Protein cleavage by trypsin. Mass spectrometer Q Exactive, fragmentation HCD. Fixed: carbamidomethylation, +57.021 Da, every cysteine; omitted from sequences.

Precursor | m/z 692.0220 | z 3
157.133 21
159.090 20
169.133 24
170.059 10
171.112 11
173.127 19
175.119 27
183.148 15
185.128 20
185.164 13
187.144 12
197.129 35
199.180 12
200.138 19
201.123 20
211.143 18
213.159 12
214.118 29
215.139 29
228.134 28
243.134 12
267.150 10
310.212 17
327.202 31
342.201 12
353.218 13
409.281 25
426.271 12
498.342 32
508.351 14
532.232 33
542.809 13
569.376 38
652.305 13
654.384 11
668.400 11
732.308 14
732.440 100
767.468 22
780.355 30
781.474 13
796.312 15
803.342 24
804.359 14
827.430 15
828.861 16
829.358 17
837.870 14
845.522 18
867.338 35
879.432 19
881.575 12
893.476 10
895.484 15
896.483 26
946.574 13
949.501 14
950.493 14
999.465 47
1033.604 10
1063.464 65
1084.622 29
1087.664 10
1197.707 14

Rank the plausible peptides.
VNLVVELIMPVACEQGM(ox)R 99%

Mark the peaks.
175.119 is y1 +R, 796.312 is y6, 867.338 is y7 +A, 1063.464 is y9 +PV, 532.232 is y9++, 214.118 is b2 +VN, 327.202 is b3 +L, 426.271 is b4 +V, 654.384 is b6 +VE, 767.468 is b7 +L, 732.308 is y6-CH4SO, 803.342 is y7-CH4SO, 999.465 is y9-CH4SO, 342.201 is internal VEL

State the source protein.
Elongation factor TuA, chloroplastic (TUFA, Q40450, Nicotiana sylvestris), residues 441 to 458 (other genes whose proteins hold it: 1).